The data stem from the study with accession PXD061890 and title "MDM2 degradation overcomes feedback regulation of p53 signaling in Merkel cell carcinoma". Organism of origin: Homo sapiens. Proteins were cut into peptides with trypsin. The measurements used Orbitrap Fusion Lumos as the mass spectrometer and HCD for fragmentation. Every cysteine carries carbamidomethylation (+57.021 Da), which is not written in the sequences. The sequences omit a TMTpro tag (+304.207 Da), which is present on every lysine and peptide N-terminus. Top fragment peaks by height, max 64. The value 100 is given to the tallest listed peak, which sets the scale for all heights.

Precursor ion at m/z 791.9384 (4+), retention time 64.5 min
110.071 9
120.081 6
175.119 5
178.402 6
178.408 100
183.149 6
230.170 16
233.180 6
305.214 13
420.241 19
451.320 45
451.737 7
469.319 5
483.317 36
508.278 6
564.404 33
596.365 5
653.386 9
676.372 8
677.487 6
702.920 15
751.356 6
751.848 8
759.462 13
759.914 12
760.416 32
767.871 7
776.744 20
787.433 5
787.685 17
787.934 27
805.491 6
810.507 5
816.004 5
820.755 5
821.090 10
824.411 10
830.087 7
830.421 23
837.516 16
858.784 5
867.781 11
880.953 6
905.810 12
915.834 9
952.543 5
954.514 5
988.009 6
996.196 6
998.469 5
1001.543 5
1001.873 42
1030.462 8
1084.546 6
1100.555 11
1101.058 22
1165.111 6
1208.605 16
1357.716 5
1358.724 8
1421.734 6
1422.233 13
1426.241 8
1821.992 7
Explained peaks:
451.320	y1
564.404	y2
677.487	y3
837.516	y4
952.543	y5
767.871	y10^2
824.411	y11^2
880.953	y12^2
1100.555	y16^2
915.834	y18^3
420.241	b1
483.317	b3^2
596.365	b5^2
653.386	b6^2
702.920	b7^2
759.462	b8^2
816.004	b9^2
1357.716	b18^2
787.433	prec-H2O^4
787.685	prec-NH3^4
305.214	intact tag
787.934	prec-NH3^4 iso1
1101.058	y16^2 iso1
Ranked matches:
#1 DLKPENVLLSSQEEDCLIK plus a sodium ion in place of a proton (+21.982 Da), site not determined, probability 90%
From protein: Serine/threonine-protein kinase Chk2 (CHEK2, O96017) | Location: 347-365 | Species: Homo sapiens